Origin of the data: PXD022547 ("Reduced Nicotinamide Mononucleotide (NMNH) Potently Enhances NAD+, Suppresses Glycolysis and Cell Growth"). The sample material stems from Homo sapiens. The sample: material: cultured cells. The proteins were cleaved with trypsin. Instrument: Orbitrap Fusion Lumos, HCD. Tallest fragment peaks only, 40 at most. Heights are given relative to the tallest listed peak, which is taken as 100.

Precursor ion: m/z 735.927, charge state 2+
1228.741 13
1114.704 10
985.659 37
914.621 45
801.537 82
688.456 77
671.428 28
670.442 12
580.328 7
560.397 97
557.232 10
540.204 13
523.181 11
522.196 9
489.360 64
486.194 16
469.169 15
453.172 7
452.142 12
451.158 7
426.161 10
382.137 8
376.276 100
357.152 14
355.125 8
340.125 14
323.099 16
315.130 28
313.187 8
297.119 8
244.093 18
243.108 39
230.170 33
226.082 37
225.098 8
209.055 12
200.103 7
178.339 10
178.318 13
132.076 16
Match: NQNEALLQAIK[+229.1629] (confidence 99%)
Molecular formula: C61[13C]4H112N17[15N]O20 | Monoisotopic mass: 1469.8405 Da | Explained intensity: 85% | Cleavages seen: 9 of 10 | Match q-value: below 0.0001 | Protein: Tetratricopeptide repeat protein 4 (TTC4, O95801) | Location: 217-227 | Observed mass: 1469.839 Da | Residues whose order the peaks leave open: N1-Q2
What each peak is:
376.276 y1
560.397 y3
801.537 y5
688.456 y4
489.360 y2
914.621 y6
243.108 b2
226.082 b2-NH3
985.659 y7
230.170 tag ion
671.428 y4-NH3
315.130 internal NEA
244.093 internal NE
486.194 b4
469.169 b4-NH3
340.125 b3-NH3
357.152 b3
1228.741 y9
540.204 b5-NH3
670.442 y4-H2O
557.232 b5
1114.704 y8
225.098 b2-H2O
313.187 internal LQA
297.119 internal NEA-H2O
200.103 internal QA